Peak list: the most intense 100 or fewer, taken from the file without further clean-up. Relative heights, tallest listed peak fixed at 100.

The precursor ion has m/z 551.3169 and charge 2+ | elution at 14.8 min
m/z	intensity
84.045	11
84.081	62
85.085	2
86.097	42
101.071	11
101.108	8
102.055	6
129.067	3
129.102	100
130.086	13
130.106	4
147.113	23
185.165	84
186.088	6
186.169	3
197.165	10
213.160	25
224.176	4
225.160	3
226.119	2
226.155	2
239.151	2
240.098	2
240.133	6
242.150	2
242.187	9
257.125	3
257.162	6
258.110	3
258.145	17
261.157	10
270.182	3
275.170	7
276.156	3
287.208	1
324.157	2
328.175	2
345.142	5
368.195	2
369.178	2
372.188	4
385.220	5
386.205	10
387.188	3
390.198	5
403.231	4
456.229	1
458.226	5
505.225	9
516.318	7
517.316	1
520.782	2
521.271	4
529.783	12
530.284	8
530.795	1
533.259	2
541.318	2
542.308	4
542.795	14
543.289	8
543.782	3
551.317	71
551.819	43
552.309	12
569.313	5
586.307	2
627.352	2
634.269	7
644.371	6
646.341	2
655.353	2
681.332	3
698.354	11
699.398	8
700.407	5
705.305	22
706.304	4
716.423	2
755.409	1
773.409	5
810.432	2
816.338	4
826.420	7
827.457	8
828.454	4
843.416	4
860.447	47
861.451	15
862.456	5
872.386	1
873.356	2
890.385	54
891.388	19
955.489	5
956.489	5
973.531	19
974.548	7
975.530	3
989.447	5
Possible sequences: {"KLSEQLQQK": "99%"}
Share of listed intensity explained: 60%
Protein's organism: Homo sapiens
Stretches of unproven order: none
Identified fragments: 84.05 [imm E-H2O] | 84.08 [imm K-NH3] | 85.09 [imm K-NH3 M+1] | 86.10 [imm L/I] | 101.07 [imm Q] | 101.11 [a1] | 102.06 [imm E] | 129.10 [y1-H2O] | 130.09 [y1-NH3] | 130.11 [y1-H2O M+1] | 147.11 [y1] | 224.18 [b2-H2O] | 225.16 [b2-NH3] | 242.19 [b2] | 257.16 [y2-H2O] | 258.15 [y2-NH3] | 275.17 [y2] | 345.14 [internal-SEQ] | 385.22 [y3-H2O] | 386.21 [y3-NH3] | 403.23 [y3] | 458.23 [internal-LSEQ] | 516.32 [y4] | 517.32 [y4 M+1] | 542.31 [p-H2O 2+] | 542.80 [p-NH3 2+] | 551.32 [p 2+] | 551.82 [p 2+ M+1] | 627.35 [y5-NH3] | 644.37 [y5] | 699.40 [b6] | 700.41 [b6 M+1] | 755.41 [y6-H2O] | 773.41 [y6] | 810.43 [b7-NH3] | 827.46 [b7] | 828.45 [b7 M+1] | 843.42 [y7-NH3] | 860.45 [y7] | 861.45 [y7 M+1] | 862.46 [y7 M+2] | 973.53 [y8]
Likely also present: LVGQAEDENK [z=2] - 213.16 [b2] | 261.16 [y2] | 270.18 [b3] | 390.20 [y3] | 505.23 [y4] | 634.27 [y5] | 705.31 [y6] | 890.39 [y8] | 989.45 [y9]

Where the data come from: The sample comes from Homo sapiens. Sample conditions: strain: U2OS; treatment: untreated; time: 0 h; extract: His10-SUMO-2 conjugate purification (denaturing). The peptides result from digestion with trypsin. Fragmentation by HCD.